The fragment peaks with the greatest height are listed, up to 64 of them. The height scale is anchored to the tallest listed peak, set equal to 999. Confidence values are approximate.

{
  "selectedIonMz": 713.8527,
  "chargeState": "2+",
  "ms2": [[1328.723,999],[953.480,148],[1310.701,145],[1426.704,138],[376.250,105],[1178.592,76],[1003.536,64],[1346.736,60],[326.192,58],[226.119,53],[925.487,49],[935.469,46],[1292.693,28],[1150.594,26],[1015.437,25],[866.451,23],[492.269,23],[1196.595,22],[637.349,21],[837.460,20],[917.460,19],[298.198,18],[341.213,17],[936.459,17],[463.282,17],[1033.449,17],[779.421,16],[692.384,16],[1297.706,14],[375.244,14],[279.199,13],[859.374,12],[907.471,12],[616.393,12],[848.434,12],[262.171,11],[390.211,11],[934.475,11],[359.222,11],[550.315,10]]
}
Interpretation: R(+6.02)YPS(+79.97)SISSSPQK(+4.03)
Estimated probability: 0.90
Alternative assignments: R(+6.02)YPSS(+79.97)ISSSPQK(+4.03) (prob. 0.10)
PTMs: a heavy SILAC label on R1, phosphorylation on S4 and a SILAC label on K12
Theoretical neutral mass: 1425.6898 Da
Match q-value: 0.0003
Protein: Ubiquitin-associated protein 2-like (UBAP2L, Q14157)
Protein positions: 601-612
Precursor neutral mass: 1425.691 Da
Peak labels, taking the likeliest candidate:
262.171 y2-NH3
279.199 y2
298.198 a2
326.192 b2
359.222 y3-NH3
376.250 y3
390.211 b7-H3PO4++
463.282 y4
492.269 b4-H3PO4
550.315 y5
637.349 y6
692.384 b6-H3PO4
779.421 b7-H3PO4
837.460 y8
859.374 b7-H2O
866.451 b8-H3PO4
953.480 b9-H3PO4
1003.536 y10-H3PO4
1033.449 b9-H2O
1178.592 b11-H3PO4
1426.704 precursor

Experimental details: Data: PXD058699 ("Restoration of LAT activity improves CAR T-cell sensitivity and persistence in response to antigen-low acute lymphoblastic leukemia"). The specimen is from Homo sapiens. The study asks why CD22BBz CAR T-cells respond poorly to antigen-low leukemia, using SILAC phosphoproteomics. CD22BBz CAR Jurkat cells were co-incubated for 15 minutes with NALM6 cells expressing wild-type or low CD22. Heavy and light CAR-Jurkat cells were mixed per replicate, with label-flip in two of four replicates. The digesting enzyme was trypsin. The instrument in this experiment was Q Exactive HF-X. Multiply charged fragments may be listed at their singly charged m/z, since the data were charge-deconvoluted.